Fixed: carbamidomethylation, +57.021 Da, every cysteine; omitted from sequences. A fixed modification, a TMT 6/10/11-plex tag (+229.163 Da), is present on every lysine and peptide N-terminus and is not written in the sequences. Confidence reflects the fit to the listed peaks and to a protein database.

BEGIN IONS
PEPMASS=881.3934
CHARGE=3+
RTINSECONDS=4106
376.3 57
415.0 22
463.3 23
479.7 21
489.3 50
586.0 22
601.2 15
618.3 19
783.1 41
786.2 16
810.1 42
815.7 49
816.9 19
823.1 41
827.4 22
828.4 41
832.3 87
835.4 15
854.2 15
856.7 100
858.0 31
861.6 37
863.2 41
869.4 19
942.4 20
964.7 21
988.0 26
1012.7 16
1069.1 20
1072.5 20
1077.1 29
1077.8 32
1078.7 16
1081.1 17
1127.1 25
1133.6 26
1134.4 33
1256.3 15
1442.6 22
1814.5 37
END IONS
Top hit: GGEDT(ph)DNEEGEEENPLEIK (99%)
Chemical formula: C100[13C]8H171N24[15N]2O48P; Precursor error: -3.9 ppm; Explained intensity: 38%; Bond coverage: 9 of 18; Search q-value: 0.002; Species: Homo sapiens; Peptide ends: one end was not made by the enzyme
Ion assignments:
* 376.3 = y1
* 415.0 = y5²⁺
* 489.3 = y2
* 601.2 = y3-NH3 or y8²⁺
* 618.3 = y3
* 786.2 = b12²⁺ or b6-H3PO4
* 823.1 = y12²⁺
* 828.4 = y5
* 942.4 = y6
* 1012.7 = b16²⁺
* 1077.8 = b17²⁺
* 1127.1 = b8
* 1134.4 = b18²⁺
* 1256.3 = b9
* 1442.6 = b11
* 1814.5 = b14

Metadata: The sample material stems from Homo sapiens. Conditions of this sample: strain: HEK293T; material: cells; extract: phosphopeptide enrichment (Fe-NTA); fraction: 2. Cleavage enzyme: trypsin. The spectra come from Orbitrap Fusion Lumos, and fragmentation was by CID. MS2 resolution: low (0.5 m/z tolerance).